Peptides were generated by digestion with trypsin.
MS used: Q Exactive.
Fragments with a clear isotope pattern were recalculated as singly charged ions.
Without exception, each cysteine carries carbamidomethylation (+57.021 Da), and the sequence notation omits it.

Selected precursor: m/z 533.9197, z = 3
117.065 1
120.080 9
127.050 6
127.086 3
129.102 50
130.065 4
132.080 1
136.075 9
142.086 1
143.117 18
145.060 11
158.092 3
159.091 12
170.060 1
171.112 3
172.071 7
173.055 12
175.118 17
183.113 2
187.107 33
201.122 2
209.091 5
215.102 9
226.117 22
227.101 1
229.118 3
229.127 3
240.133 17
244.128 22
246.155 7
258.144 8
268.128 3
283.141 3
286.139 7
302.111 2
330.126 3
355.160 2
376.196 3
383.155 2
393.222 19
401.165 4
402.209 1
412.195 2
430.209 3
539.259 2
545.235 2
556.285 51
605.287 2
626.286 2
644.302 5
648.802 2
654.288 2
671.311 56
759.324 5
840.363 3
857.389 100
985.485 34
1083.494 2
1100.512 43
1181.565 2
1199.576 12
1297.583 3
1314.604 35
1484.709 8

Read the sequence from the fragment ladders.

The precursor sits at m/z 533.9197 with charge 3+, so the neutral mass is 1598.737 Da.

Reading the y ions from the C-terminus, with water plus a proton (19.018) as the start:
y1 175.118: +156.100 = R
y2 246.155: +71.037 = A
y3 393.222: +147.067 = F
y4 556.285: +163.063 = Y
y5 671.311: +115.026 = D
y6 857.389: +186.078 = W
y7 985.485: +128.096 = K
y8 1100.512: +115.027 = D
y9 1199.576: +99.064 = V
y10 1314.604: +115.028 = D
y12 1484.709: +170.105 = possibly A + V, or G + L/I
Final y -> MH+: 115.04 = a gap consistent with D

b series read N-terminus first; origin at a proton (1.007):
b2 173.055: +172.048 = possibly D + G
b3 286.139: +113.084 = L/I
b4 401.165: +115.026 = D

Across the two ladders, b 173.055 to the complement of y 1484.709: 57.01 = G

The steps fix {115.04}GLDVDKWDYFAR, where a mass stands for residues that they leave open. Leu and Ile weigh the same, so both are written L.

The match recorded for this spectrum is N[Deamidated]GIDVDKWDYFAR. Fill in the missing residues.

The gap of 115.04 is N[Deamidated], calculated 115.027.
The peptide's calculated mass is 1598.737 Da.

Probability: 0.95
Peak annotations:
m/z 120.080: imm. F
m/z 136.075: imm. Y
m/z 143.117: int. GI-CO
m/z 145.060: a2
m/z 158.092: y1-NH3
m/z 159.091: imm. W
m/z 171.112: int. GI
m/z 173.055: b2
m/z 175.118: y1
m/z 187.107: int. DV-CO
m/z 201.122: int. ID-CO
m/z 215.102: int. DV
m/z 229.118: int. ID
m/z 229.127: y2-NH3
m/z 244.128: int. DK
m/z 246.155: y2
m/z 258.144: a3
m/z 268.128: b3-H2O
m/z 286.139: b3
m/z 302.111: int. WD
m/z 330.126: int. DVD
m/z 376.196: y3-NH3
m/z 383.155: b4-H2O
m/z 393.222: y3
m/z 401.165: b4
m/z 430.209: int. DKW
m/z 539.259: y4-NH3
m/z 545.235: int. DKWD
m/z 556.285: y4
m/z 648.802: y10-H2O^2+
m/z 654.288: y5-NH3
m/z 671.311: y5
m/z 840.363: y6-NH3
m/z 857.389: y6
m/z 985.485: y7
m/z 1083.494: y8-NH3
m/z 1100.512: y8
m/z 1181.565: y9-H2O
m/z 1199.576: y9
m/z 1297.583: y10-NH3
m/z 1314.604: y10
m/z 1484.709: y12